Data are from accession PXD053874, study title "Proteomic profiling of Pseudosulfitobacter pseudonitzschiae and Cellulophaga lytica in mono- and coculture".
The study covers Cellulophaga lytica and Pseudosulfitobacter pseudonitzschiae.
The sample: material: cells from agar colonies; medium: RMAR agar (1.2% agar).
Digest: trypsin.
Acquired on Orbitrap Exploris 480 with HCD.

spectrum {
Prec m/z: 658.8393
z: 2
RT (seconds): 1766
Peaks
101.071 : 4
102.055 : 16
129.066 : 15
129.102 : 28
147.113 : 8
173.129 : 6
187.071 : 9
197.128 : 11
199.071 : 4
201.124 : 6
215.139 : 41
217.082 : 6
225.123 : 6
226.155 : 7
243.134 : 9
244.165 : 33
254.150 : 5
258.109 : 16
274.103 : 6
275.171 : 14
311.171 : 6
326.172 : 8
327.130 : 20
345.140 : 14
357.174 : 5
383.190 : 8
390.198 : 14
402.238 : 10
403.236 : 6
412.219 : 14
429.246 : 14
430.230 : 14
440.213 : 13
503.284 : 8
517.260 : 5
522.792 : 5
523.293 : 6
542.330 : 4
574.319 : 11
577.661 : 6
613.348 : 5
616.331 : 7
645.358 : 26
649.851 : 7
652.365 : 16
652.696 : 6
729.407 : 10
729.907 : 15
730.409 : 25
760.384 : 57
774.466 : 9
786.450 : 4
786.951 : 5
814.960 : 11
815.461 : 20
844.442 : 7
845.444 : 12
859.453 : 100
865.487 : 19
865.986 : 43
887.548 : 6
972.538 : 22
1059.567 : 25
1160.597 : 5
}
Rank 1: AGESIVDAAIDGAK
How sure: 99%
Mass error: +1.6 ppm
From protein: Transporter, hydrophobe/amphiphile efflux-1 (HAE1) family (Celly_2348, F0RGW3)
Taxon: Cellulophaga lytica
Measured neutral mass: 1315.664 Da
Labelled peaks: 147.113 [y1]; 275.171 [y3]; 390.198 [y4]; 503.284 [y5]; 574.319 [y6]; 645.358 [y7]; 760.384 [y8]; 859.453 [y9]; 430.230 [y9++]; 972.538 [y10]; 1059.567 [y11]; 129.066 [b2]; 258.109 [b3]; 345.140 [b4]; 129.102 [y1-H2O]; 201.124 [y2-NH3]; 327.130 [b4-H2O]; 440.213 [b5-H2O]; 101.071 [a2]; 187.071 [int(GE)]; 199.071 [int(ES-H2O)]; 217.082 [int(ES)]; 274.103 [int(GES)]; 357.174 [int(VDAA)]; 102.055 [Imm-E]
Probably co-isolated: ELTGLGLKDAKDIVDSAPK (3+), giving 243.134 [b2]; 244.165 [y2]; 402.238 [y4]; 517.260 [y5]; 616.331 [y6]; 844.442 [y8]